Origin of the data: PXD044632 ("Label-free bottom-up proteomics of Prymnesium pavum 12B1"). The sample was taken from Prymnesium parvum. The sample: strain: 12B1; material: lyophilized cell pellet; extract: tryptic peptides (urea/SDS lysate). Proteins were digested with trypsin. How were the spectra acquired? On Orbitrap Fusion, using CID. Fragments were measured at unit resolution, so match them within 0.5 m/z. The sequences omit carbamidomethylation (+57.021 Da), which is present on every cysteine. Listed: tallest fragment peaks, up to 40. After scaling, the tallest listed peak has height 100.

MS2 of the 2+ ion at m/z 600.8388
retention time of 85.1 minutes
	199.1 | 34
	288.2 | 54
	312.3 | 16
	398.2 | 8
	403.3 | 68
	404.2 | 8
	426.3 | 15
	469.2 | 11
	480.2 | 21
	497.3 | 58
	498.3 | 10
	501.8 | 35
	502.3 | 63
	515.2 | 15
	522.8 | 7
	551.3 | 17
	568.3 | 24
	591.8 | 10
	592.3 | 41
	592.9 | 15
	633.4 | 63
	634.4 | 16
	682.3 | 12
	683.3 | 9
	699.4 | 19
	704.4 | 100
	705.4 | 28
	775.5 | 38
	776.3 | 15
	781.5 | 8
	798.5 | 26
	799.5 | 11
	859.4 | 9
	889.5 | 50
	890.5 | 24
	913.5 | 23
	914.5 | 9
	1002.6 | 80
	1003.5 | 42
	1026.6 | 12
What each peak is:
288.2,y2 +LR
403.3,y3 +D
502.3,y4 +V
633.4,y5 +M
704.4,y6 +A
775.5,y7 +A
889.5,y8 +N
1002.6,y9 +L
501.8,y9(2+)
199.1,b2 +VV
312.3,b3 +L
426.3,b4 +N
497.3,b5 +A
568.3,b6 +A
699.4,b7 +M
798.5,b8 +V
913.5,b9 +D
1026.6,b10 +L
682.3,b7-17
781.5,b8-17
398.2,a4
551.3,b6-17 or y10(2+)
592.3,precursor-18(2+)
404.2,y3 13C
498.3,b5 13C
634.4,y5 13C
705.4,y6 13C
776.3,y7 13C
799.5,b8 13C
890.5,y8 13C
914.5,b9 13C
1003.5,y9 13C
Best candidate: VVLNAAMVDLR
P(correct): 0.99
Calculated monoisotopic mass: 1199.6696 Da; Species: Prymnesium parvum; Neutral mass: 1199.663 Da